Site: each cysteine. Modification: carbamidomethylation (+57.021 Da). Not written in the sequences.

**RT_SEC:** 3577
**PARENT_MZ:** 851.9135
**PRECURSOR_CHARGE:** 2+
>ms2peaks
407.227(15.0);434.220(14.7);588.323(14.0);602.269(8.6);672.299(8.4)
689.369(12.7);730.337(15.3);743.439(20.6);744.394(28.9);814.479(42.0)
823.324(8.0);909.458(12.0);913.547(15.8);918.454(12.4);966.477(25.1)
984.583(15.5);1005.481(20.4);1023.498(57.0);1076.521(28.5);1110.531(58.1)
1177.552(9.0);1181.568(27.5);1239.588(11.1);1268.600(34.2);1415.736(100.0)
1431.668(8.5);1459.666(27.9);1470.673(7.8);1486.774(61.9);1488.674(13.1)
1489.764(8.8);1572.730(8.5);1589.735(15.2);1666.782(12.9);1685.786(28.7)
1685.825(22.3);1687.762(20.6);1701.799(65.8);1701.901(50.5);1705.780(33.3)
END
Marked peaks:
mz,ion
1110.531,y10
1023.498,y9
1268.600,y12
1181.568,y11
966.477,y8
1005.481,y9-18
1589.735,y15
588.323,y4
1488.674,y14
689.369,y5
909.458,y7
1431.668,y13
1470.673,y14-18
ID: ITGYSASGGGYTNWIR (secure, 99%)
PTMs: none
Monoisotopic mass: 1701.8111 Da
Error: +0.8 ppm
Share of listed intensity explained: 31%
Bond coverage: 11 of 15
Measured neutral mass: 1701.812 Da
Another precursor seems to contribute: ITAPDM[+15.9949]AAVAGAANVAIK, 2+, precursor 850.46. Ions: y8 743.439, y9 814.479, y10 913.547, y11 984.583

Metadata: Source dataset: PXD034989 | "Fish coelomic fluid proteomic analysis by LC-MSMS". Protein digestion was performed with trypsin. Acquisition was done on timsTOF Pro.